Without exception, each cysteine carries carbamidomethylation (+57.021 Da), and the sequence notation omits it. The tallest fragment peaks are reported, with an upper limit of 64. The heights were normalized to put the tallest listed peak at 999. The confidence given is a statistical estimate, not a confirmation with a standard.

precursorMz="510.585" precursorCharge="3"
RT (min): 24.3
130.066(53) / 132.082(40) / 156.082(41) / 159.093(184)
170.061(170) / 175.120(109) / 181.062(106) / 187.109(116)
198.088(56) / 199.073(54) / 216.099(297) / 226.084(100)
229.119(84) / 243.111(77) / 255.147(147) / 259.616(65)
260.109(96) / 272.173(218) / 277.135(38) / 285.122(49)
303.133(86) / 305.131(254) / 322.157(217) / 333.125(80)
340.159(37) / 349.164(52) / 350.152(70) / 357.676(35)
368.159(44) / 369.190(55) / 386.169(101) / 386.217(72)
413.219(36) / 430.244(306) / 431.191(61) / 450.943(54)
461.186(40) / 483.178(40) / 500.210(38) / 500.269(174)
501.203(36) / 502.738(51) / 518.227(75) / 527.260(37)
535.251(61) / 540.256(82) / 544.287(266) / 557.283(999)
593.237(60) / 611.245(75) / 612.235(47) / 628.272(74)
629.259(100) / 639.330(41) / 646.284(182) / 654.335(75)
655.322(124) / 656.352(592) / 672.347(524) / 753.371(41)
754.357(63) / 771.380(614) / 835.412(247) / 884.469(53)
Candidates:
1) SQSTNQLDVGNNPR, probability 99%
Modified residues: none | Elemental formula: C60H100N22O25 | Calculated mass: 1528.7230 Da | Explained intensity: 52% | Cleavages seen: 10 of 13 | From protein: Activin receptor type-1 (ACVR1, Q04771) | Residues: 362-375 | Protein's organism: Homo sapiens | Precursor neutral mass: 1528.733 Da | Stretches of unproven order: S1-Q2, T4-N5, G10-N11
Peak annotations:
130.066(53) <unassigned> / 132.082(40) <unassigned> / 156.082(41) <unassigned> / 159.093(184) <unassigned>
170.061(170) <unassigned> / 175.120(109) <y1> / 181.062(106) <unassigned> / 187.109(116) <unassigned>
198.088(56) <b2-H2O> / 199.073(54) <b2-NH3> / 216.099(297) <b2> / 226.084(100) <unassigned>
229.119(84) <int LD> / 243.111(77) <int NQ> / 255.147(147) <y2-NH3> / 259.616(65) <unassigned>
260.109(96) <unassigned> / 272.173(218) <y2> / 277.135(38) <unassigned> / 285.122(49) <b3-H2O>
303.133(86) <b3> / 305.131(254) <unassigned> / 322.157(217) <unassigned> / 333.125(80) <unassigned>
340.159(37) <unassigned> / 349.164(52) <unassigned> / 350.152(70) <unassigned> / 357.676(35) <unassigned>
368.159(44) <unassigned> / 369.190(55) <y3-NH3> / 386.169(101) <b4-H2O> / 386.217(72) <y3>
413.219(36) <unassigned> / 430.244(306) <unassigned> / 431.191(61) <int QSTN> / 450.943(54) <unassigned>
461.186(40) <unassigned> / 483.178(40) <unassigned> / 500.210(38) <b5-H2O> / 500.269(174) <unassigned>
501.203(36) <unassigned> / 502.738(51) <unassigned> / 518.227(75) <b5> / 527.260(37) <unassigned>
535.251(61) <unassigned> / 540.256(82) <y5-NH3> / 544.287(266) <unassigned> / 557.283(999) <y5>
593.237(60) <unassigned> / 611.245(75) <unassigned> / 612.235(47) <unassigned> / 628.272(74) <b6-H2O>
629.259(100) <b6-NH3> / 639.330(41) <y6-NH3> / 646.284(182) <b6> / 654.335(75) <unassigned>
655.322(124) <unassigned> / 656.352(592) <y6> / 672.347(524) <unassigned> / 753.371(41) <y7-H2O>
754.357(63) <y7-NH3> / 771.380(614) <y7> / 835.412(247) <unassigned> / 884.469(53) <y8>

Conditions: Sample source (organism): Homo sapiens. Which fragmentation method? HCD.